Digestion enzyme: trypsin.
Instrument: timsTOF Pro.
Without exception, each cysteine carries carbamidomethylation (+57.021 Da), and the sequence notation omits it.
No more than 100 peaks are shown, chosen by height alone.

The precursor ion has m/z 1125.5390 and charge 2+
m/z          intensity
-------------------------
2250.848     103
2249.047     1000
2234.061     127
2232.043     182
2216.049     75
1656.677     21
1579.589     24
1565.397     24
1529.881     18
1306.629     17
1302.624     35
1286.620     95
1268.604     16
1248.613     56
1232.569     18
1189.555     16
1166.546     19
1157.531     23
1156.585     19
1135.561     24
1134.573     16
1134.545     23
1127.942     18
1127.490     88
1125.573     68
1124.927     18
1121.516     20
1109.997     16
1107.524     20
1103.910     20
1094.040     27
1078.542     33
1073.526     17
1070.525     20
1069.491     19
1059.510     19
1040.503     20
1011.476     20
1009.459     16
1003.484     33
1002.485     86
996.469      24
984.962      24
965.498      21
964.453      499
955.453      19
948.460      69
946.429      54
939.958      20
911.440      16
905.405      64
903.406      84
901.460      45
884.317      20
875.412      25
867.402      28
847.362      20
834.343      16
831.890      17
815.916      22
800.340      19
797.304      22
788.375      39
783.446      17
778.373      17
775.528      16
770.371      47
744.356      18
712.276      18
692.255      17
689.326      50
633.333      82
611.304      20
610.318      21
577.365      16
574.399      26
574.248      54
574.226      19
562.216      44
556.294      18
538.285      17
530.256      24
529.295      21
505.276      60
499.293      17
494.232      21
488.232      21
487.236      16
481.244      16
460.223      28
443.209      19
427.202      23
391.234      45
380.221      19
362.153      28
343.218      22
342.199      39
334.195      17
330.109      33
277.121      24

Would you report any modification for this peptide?
Yes (oxidation on M15).

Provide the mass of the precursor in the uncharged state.
Neutral mass = 2 × (m/z − 1.00728) = 2249.063 Da.

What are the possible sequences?
1. VEIVDMTDVNGIPSM(+15.99)QNPFK	high

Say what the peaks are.
- 391.234: y3
- 505.276: y4
- 633.333: y5
- 867.402: y7
- 964.453: y8
- 1134.573: y10
- 1248.613: y11
- 905.405: y16^2+
- 1011.476: y18^2+
- 342.199: b3
- 556.294: b5
- 788.375: b7
- 903.406: b8
- 1002.485: b9
- 1286.620: b12
- 946.429: y8-H2O
- 1059.510: y9-H2O
- 538.285: b5-H2O
- 770.371: b7-H2O
- 1268.604: b12-H2O
- 875.412: a8
- 574.226: internal PSM(+15.99)QN
- 1003.484: b9 M+1